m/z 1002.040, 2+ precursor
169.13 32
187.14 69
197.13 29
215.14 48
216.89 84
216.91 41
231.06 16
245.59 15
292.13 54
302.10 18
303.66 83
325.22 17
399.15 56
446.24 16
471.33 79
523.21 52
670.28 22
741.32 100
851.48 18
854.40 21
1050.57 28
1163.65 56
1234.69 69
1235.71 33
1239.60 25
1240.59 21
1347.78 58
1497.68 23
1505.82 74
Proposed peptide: DDAPVGTLAIDSIYTPVKK
Confidence: very likely, 90%
Not ruled out: none
Modifications: none | Chemical formula: C90H147N21O30 | Intensity explained: 38% | Backbone bonds with an ion: 9 of 18 | Precursor neutral mass: 2002.065 Da | Order not shown by the fragments: G6-T7, D11-T15, P16-K19
Fragment annotation: {"y4": 471.33, "y9": 1050.57, "y10": 1163.65, "y11": 1234.69, "y12": 1347.78, "y14": 1505.82, "y16²⁺": 851.48, "b2": 231.06, "b3": 302.10, "b4": 399.15}

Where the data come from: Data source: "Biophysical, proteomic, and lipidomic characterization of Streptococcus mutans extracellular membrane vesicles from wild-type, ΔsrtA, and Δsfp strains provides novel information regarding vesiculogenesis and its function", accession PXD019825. Sample origin: Streptococcus mutans serotype C. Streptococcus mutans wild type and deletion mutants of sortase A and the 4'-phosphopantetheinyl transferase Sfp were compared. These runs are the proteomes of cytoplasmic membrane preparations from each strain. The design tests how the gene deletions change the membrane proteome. Proteins were proteolysed with trypsin. The mass spectrometer was Q Exactive HF.